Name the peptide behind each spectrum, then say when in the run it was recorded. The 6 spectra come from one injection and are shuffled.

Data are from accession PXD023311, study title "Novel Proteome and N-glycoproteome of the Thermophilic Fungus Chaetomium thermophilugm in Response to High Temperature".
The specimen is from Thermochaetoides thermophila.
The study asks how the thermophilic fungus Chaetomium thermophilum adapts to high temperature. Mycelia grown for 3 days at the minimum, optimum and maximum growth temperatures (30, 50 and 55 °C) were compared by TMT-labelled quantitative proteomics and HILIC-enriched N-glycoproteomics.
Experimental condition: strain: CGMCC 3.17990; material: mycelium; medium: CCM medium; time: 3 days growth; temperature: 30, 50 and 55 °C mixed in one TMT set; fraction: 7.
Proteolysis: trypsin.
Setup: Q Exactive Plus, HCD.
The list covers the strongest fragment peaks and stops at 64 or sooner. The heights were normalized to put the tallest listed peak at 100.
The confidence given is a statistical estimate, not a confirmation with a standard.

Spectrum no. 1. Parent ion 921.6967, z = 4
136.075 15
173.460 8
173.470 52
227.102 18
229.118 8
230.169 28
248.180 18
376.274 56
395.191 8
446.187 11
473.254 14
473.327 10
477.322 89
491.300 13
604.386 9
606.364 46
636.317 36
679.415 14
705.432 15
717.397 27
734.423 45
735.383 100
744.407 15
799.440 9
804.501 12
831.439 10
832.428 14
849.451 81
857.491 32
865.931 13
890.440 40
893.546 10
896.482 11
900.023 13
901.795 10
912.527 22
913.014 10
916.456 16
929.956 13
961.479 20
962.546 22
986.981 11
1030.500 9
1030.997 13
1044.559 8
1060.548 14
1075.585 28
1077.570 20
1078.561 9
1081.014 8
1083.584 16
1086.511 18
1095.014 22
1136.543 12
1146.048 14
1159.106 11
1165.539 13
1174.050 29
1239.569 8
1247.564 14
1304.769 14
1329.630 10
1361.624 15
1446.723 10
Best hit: [TMT6plex]-DQYVPEVSALDFHQNSETGM[Oxidation]LDIDQETK[TMT6plex]
Confidence: almost certain, 99%
Labelled peaks: Imm-Y at 136.075, int. PE at 227.102, int. EV at 229.118, tag ion at 230.169, y1 at 376.274, b2 at 473.254, y2 at 477.322, y3 at 606.364, b3 at 636.317, y4-NH3 at 717.397, y4 at 734.423, b4 at 735.383, y5-H2O at 831.439, y5 at 849.451, b13++ at 865.931, b14++ at 929.956, b6 at 961.479, b15++ at 986.981, b16++ at 1030.500, b16++ isotope at 1030.997, b7 at 1060.548, b17-NH3++ at 1086.511, b17++ at 1095.014, b18-H2O++ at 1136.543, b19-NH3++ at 1165.539, b19++ at 1174.050, b20++ at 1247.564, b22++ at 1361.624, b11 at 1446.723
Eluted at 26.7 min

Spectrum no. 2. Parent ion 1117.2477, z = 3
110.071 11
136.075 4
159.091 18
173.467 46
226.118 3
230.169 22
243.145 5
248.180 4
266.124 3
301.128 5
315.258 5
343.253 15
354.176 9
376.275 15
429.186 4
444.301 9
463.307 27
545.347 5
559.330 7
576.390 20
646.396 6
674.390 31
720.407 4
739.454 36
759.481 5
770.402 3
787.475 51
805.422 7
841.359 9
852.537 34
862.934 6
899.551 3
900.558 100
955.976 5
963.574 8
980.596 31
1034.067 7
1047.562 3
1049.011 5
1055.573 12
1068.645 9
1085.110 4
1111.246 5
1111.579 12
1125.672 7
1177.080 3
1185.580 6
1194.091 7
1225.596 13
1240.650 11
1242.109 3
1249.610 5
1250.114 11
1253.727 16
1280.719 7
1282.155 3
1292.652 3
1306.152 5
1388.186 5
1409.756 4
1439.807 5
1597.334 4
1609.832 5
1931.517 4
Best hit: [TMT6plex]-ITTEILPAGQWWDAEEYHQLYLSK[TMT6plex]
Confidence: almost certain, 99%
Labelled peaks: Imm-H at 110.071, Imm-Y at 136.075, Imm-W at 159.091, int. PAG at 226.118, tag ion at 230.169, int. HQ at 266.124, int. YH at 301.128, a1 at 315.258, b1 at 343.253, int. PAGQ at 354.176, y1 at 376.275, int. YHQ at 429.186, b2 at 444.301, y2 at 463.307, b3 at 545.347, y7++ at 559.330, y3 at 576.390, a4 at 646.396, b4 at 674.390, y4 at 739.454, a5 at 759.481, b5 at 787.475, y11++ at 805.422, y5 at 852.537, y12++ at 862.934, b6 at 900.558, y13++ at 955.976, y6-NH3 at 963.574, y6 at 980.596, y14++ at 1049.011, b8 at 1068.645, precursor-H2O+++ at 1111.246, precursor-NH3+++ at 1111.579, b9 at 1125.672, y17++ at 1177.080, b18++ at 1185.580, y18++ at 1225.596, b19++ at 1249.610, b19++ isotope at 1250.114, b10 at 1253.727, y8 at 1280.719, b20++ at 1306.152, y9 at 1409.756, b11 at 1439.807, y11 at 1609.832
Eluted at 33.2 min

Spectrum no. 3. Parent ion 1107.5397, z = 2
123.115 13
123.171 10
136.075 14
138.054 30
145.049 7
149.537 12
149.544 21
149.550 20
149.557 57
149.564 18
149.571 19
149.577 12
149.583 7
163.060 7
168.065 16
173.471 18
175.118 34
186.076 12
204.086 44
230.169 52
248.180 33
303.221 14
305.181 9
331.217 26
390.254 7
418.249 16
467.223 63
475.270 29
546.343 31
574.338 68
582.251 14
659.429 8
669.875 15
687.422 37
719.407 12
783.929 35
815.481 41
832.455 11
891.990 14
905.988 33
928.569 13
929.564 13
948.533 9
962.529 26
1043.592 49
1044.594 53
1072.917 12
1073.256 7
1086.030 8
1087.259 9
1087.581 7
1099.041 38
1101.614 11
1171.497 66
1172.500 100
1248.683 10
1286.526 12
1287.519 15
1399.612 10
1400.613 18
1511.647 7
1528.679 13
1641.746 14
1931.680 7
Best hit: [TMT6plex]-TSGVIQLDGFQQEDYER
Confidence: almost certain, 99%
Labelled peaks: Imm-Y at 136.075, y1 at 175.118, tag ion at 230.169, a1 at 303.221, b1 at 331.217, a2 at 390.254, b2 at 418.249, y3 at 467.223, b3 at 475.270, a4 at 546.343, b4 at 574.338, y4 at 582.251, a5 at 659.429, b5 at 687.422, b6 at 815.481, b7 at 928.569, b8 at 1043.592, b8 isotope at 1044.594, precursor-NH3++ at 1099.041, y9 at 1171.497, y10 at 1286.526, y10 isotope at 1287.519, y11 at 1399.612
Eluted at 25.3 min

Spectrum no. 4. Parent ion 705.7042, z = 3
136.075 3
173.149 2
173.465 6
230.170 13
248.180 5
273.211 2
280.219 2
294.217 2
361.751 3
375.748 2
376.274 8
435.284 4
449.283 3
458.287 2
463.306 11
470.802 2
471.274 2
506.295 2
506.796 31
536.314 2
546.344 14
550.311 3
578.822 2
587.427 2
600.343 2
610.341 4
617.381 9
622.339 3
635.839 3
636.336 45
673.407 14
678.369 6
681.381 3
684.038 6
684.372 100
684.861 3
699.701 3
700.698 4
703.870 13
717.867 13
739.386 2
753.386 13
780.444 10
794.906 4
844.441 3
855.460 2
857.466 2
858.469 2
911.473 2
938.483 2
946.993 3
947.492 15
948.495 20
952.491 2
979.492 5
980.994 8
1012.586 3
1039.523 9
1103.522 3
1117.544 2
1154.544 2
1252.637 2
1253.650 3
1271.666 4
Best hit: [TMT6plex]-K[TMT6plex]YFDSGDYAM[Oxidation]SK[TMT6plex]
Confidence: almost certain, 99%
Labelled peaks: Imm-Y at 136.075, tag ion at 230.170, b1++ at 294.217, b2++ at 375.748, y1 at 376.274, b3++ at 449.283, y2 at 463.306, b4++ at 506.796, y3-CH4SO at 546.344, b5++ at 550.311, b6++ at 578.822, b1 at 587.427, y3 at 610.341, y4-CH4SO at 617.381, b7++ at 636.336, y4 at 681.381, precursor-CH4SO+++ at 684.372, precursor-H2O+++ at 699.701, b8++ at 717.867, b9++ at 753.386, y5-CH4SO at 780.444, y5 at 844.441, y7-CH4SO at 952.491, b4 at 1012.586, y8-CH4SO at 1039.523, y8 at 1103.522, y9-CH4SO at 1154.544, b7-H2O at 1253.650, b7 at 1271.666
Eluted at 17.8 min

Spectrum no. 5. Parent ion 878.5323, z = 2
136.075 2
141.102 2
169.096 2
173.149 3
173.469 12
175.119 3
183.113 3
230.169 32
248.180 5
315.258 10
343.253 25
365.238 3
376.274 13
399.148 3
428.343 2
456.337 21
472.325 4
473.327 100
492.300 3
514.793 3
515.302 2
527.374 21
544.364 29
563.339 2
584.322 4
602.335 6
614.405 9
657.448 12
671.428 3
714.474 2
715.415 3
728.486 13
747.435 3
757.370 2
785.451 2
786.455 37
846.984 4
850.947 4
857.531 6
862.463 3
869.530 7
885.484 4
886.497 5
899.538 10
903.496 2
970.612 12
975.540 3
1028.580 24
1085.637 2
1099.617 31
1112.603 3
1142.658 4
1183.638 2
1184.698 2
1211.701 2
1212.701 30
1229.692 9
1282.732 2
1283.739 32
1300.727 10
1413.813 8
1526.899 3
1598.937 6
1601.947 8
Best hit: [TMT6plex]-LLASGDLEALAPK[TMT6plex]
Confidence: almost certain, 99%
Labelled peaks: int. AP-CO at 141.102, int. AP at 169.096, tag ion at 230.169, a1 at 315.258, b1 at 343.253, y1 at 376.274, a2 at 428.343, b2 at 456.337, y2 at 473.327, b3 at 527.374, y3 at 544.364, b4 at 614.405, y4 at 657.448, b5 at 671.428, y5 at 728.486, b6 at 786.455, y6 at 857.531, precursor-H2O++ at 869.530, b7 at 899.538, y7 at 970.612, b8 at 1028.580, y8 at 1085.637, b9 at 1099.617, y9 at 1142.658, a10 at 1184.698, b10 at 1212.701, y10 at 1229.692, b11 at 1283.739, y11 at 1300.727, y12 at 1413.813
Eluted at 30.1 min

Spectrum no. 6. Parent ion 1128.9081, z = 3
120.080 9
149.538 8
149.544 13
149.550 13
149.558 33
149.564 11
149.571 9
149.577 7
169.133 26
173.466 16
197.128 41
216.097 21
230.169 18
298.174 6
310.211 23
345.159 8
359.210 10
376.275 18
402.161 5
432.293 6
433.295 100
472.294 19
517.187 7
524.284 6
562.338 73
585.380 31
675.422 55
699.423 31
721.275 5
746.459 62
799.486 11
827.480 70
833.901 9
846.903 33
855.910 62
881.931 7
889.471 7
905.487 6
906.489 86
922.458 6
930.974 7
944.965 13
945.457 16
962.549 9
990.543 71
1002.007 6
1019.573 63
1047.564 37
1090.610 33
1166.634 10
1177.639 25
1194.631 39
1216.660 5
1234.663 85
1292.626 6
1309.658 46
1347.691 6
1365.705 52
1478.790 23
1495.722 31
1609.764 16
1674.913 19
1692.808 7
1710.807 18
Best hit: [TMT6plex]-ELLNQYGFDGENTPVIMGSALC[Carbamidomethyl]ALEGK[TMT6plex]
Confidence: almost certain, 99%
Labelled peaks: Imm-F at 120.080, int. PV-CO at 169.133, int. PV at 197.128, int. NT at 216.097, tag ion at 230.169, int. TPV at 298.174, int. PVI at 310.211, int. ALC[Carbamidomethyl] at 345.159, b1 at 359.210, y1 at 376.275, int. GENT at 402.161, y2 at 433.295, b2 at 472.294, y3 at 562.338, b3 at 585.380, y4 at 675.422, b4 at 699.423, y5 at 746.459, a5 at 799.486, b5 at 827.480, y6 at 906.489, a6 at 962.549, b6 at 990.543, y7 at 1019.573, b7 at 1047.564, y8 at 1090.610, a8 at 1166.634, y9 at 1177.639, b8 at 1194.631, y10-H2O at 1216.660, y10 at 1234.663, b9-NH3 at 1292.626, b9 at 1309.658, y11-H2O at 1347.691, y11 at 1365.705, y12 at 1478.790, b11 at 1495.722, b12 at 1609.764, y14 at 1674.913, b13-H2O at 1692.808, b13 at 1710.807
Eluted at 35.2 min